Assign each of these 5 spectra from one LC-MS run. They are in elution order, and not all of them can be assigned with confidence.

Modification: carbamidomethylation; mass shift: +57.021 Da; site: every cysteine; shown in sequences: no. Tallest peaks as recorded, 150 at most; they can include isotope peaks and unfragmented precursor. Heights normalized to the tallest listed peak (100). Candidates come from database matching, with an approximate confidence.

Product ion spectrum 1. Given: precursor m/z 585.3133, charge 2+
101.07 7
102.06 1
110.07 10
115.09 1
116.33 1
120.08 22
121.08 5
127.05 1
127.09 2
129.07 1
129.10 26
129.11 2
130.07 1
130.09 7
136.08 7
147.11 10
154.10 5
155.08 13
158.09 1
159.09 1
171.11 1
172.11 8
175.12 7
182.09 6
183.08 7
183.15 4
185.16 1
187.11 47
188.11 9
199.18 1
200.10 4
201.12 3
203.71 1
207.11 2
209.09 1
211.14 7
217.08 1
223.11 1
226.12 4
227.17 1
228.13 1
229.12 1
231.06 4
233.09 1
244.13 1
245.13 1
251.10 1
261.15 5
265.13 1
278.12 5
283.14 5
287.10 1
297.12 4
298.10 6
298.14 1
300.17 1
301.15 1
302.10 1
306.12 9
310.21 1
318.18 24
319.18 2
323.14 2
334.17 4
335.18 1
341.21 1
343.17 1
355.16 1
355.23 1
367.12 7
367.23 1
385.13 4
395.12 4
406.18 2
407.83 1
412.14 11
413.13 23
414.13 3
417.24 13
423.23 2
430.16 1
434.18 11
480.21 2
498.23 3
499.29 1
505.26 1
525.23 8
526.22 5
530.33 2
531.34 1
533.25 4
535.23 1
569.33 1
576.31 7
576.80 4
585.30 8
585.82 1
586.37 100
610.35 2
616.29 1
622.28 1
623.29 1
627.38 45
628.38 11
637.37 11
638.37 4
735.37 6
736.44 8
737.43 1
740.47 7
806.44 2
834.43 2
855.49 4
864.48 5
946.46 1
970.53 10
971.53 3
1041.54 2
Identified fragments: -
Best candidate: unknown

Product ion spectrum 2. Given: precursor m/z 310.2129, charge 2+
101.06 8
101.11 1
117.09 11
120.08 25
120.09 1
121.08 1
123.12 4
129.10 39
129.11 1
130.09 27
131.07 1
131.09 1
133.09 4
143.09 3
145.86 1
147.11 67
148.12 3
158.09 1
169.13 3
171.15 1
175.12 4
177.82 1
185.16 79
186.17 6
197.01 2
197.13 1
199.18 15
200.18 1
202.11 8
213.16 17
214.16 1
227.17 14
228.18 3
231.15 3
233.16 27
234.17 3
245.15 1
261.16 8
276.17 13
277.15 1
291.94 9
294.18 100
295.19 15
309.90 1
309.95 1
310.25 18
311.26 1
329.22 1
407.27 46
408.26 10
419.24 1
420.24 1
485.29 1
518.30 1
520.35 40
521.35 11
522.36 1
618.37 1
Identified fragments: -
Best candidate: no peptide assigned

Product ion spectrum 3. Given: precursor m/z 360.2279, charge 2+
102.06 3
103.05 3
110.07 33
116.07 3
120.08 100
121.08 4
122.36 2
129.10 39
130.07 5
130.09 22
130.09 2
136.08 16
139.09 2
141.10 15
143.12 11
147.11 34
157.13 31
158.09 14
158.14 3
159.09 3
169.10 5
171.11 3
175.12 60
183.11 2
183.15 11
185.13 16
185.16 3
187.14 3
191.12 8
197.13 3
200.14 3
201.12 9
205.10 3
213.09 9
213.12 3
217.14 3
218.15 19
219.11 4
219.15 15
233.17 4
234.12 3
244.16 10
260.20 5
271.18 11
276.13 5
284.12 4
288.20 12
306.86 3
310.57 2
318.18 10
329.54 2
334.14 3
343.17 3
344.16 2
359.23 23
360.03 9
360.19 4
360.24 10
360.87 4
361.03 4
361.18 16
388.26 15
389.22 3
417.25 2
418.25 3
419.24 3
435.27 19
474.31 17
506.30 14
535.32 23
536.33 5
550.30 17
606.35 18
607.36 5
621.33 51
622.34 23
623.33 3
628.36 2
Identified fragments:
120.08	imm. F
121.08	imm. F iso1
129.10	y1-H2O
130.09	y1-NH3
147.11	y1
157.13	a2
158.14	a2 iso1
185.13	b2
200.14	y2-H2O
201.12	y2-NH3
218.15	y2
276.13	int(AFG)
388.26	y4
389.22	b4
535.32	y5
606.35	y6
Best candidate: LAFGLAK (highly likely, 90%)
Matched intensity: 38%

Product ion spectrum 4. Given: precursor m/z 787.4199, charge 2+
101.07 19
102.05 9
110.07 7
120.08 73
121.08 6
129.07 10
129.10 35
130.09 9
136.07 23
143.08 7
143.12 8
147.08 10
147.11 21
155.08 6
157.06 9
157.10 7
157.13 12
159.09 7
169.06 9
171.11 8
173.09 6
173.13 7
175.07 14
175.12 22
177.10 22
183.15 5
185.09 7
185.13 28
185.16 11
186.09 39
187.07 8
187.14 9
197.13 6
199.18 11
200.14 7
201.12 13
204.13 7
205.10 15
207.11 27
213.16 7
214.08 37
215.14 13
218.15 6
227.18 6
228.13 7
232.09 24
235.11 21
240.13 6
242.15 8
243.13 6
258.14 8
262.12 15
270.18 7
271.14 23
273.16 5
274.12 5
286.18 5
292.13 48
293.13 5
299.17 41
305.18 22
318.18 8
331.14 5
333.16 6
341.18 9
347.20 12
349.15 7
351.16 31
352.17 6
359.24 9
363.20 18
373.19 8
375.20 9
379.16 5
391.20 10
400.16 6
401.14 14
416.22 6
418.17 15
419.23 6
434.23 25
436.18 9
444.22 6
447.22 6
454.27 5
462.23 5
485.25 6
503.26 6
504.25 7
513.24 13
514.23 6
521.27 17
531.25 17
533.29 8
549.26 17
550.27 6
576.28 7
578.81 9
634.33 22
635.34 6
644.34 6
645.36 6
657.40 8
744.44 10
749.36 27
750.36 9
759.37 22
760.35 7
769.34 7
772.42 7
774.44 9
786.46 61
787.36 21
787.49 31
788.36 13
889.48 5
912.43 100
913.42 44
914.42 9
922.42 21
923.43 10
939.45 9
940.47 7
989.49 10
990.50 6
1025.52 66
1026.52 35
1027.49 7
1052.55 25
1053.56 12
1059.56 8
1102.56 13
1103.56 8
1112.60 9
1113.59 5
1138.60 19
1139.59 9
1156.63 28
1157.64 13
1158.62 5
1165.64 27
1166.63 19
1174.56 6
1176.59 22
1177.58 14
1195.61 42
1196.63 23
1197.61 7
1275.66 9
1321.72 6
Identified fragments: -
Best candidate: no confident match
Some peaks fit a peptide that may have been co-isolated: SSGFGLIYDTVESAK, charge 2, m/z 787.39; its peaks: y1 147.11, b2 175.07, y2 218.15, y3 305.18, y4 434.23, b5 436.18, y5 533.29, y7 749.36, y8 912.43, y9 1025.52, y10 1138.60

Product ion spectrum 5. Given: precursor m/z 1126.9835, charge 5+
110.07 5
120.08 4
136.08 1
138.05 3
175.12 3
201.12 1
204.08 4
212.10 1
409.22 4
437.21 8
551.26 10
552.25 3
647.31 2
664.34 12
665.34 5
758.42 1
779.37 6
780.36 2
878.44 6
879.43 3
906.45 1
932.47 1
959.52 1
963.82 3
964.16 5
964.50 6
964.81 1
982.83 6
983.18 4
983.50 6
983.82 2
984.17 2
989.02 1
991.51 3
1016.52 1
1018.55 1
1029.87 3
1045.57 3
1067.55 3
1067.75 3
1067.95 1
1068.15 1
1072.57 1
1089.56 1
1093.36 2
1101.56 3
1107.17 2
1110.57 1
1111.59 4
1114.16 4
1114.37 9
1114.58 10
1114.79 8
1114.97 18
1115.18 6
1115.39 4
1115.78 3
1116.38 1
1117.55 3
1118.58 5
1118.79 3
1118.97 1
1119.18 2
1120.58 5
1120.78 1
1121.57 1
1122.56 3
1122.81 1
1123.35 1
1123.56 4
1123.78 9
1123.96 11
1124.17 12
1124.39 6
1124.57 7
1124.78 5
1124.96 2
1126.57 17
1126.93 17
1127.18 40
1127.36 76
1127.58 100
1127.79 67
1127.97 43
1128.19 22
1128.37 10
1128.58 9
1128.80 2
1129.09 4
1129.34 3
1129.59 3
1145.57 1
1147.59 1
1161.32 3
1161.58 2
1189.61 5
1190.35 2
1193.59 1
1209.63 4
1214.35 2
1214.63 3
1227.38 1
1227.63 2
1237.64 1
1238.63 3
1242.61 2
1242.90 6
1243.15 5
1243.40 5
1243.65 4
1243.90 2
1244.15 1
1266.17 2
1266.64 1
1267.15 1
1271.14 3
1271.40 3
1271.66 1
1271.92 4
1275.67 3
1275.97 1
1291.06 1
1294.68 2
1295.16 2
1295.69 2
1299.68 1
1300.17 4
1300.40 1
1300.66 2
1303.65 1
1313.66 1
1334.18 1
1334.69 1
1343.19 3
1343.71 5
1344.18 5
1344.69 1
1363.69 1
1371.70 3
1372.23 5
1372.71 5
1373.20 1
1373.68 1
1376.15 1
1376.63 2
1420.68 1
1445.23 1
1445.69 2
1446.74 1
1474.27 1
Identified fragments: -
Best candidate: none found

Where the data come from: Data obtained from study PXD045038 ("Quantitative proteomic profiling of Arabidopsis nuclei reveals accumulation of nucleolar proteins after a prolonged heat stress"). The sample derives from Arabidopsis thaliana. The study asks how heat stress changes the nuclear proteome of Arabidopsis seedlings. Nuclei were isolated from 15-day-old Col-0 seedlings at 22 °C, after 37 °C for 4 h or 24 h, and after 24 h recovery at 22 °C, with three biological replicates each, and analysed by label-free quantification. Sample conditions: strain: Col-0; material: seedling nuclei; time: 15-day-old seedlings; medium: MS medium with 1% sucrose; extract: nuclear protein extract. The peptides result from digestion with trypsin. Instrument: Q Exactive Plus.